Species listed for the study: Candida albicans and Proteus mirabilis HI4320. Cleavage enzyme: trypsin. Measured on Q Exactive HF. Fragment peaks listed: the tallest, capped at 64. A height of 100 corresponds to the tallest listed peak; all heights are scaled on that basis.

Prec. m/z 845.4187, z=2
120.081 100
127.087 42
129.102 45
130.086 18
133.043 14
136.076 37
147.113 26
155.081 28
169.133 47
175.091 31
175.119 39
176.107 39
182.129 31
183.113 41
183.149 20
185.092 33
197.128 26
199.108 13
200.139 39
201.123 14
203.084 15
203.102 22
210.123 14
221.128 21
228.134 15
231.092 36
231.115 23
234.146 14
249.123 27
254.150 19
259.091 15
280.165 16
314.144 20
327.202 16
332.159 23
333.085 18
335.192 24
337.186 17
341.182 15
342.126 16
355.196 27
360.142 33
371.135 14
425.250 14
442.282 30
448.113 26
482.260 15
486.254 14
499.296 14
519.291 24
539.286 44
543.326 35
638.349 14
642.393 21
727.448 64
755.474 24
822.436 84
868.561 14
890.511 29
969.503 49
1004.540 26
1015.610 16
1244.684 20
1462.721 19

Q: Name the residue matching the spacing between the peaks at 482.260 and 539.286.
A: Subtraction gives 57.026, which matches the residue mass of glycine (G) (57.021).

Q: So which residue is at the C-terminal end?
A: Residue: lysine (K).

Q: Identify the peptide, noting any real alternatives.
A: FTTEEIFPSVGFTSK (prob. 0.99)

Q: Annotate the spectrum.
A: {"120.081": "Imm-F", "129.102": "y1-H2O", "130.086": "y1-NH3", "147.113": "y1", "221.128": "a2", "231.115": "b2-H2O", "234.146": "y2", "249.123": "b2", "332.159": "b3-H2O", "335.192": "y3", "341.182": "int PSVG", "342.126": "int TEE-H2O", "360.142": "int TEE", "482.260": "y4", "539.286": "y5", "638.349": "y6", "822.436": "y8", "969.503": "y9"}

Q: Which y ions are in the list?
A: y1, y2, y3, y4, y5, y6, y8 and y9.

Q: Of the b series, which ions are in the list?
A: b2.